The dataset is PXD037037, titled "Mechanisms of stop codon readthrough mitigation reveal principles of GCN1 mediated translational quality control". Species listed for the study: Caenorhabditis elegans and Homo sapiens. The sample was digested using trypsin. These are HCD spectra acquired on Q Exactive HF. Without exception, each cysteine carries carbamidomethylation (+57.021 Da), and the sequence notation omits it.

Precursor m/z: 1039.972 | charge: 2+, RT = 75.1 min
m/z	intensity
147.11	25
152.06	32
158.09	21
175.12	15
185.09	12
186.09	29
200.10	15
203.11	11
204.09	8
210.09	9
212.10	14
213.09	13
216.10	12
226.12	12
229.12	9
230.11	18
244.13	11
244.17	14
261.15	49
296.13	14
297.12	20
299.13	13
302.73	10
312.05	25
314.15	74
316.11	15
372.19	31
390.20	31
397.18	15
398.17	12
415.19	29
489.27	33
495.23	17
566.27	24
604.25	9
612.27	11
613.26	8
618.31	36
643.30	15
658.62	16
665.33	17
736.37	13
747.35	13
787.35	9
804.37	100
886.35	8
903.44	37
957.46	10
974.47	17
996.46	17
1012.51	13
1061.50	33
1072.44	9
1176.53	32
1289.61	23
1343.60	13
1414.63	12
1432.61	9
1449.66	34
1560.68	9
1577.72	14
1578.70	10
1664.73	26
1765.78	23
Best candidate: NAQTSQCLDSAVGEEVENK 0.99
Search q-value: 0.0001
Protein match: Isoform c of Polypeptide N-acetylgalactosaminyltransferase 5 (gly-5, Q95ZJ1-3)
Location: 494-512
Peak assignments:
y1 147.11
a2 158.09
b2 186.09
int. AQ 200.10
int. QT-H2O 212.10
int. SQ 216.10
int. LD 229.12
int. QT 230.11
y2-NH3 244.13
y2 261.15
b3-H2O 296.13
b3-NH3 297.12
b3 314.15
int. GEE 316.11
y3-H2O 372.19
y3 390.20
b4-H2O 397.18
b4-NH3 398.17
b4 415.19
y4 489.27
b6-H2O 612.27
b6-NH3 613.26
y5 618.31
y6 747.35
y7-NH3 787.35
y7 804.37
y8 903.44
y9-NH3 957.46
y9 974.47
y10 1061.50
y11 1176.53
y12 1289.61
y13-NH3 1432.61
y13 1449.66
y14-NH3 1560.68
y14 1577.72
y15 1664.73
y16 1765.78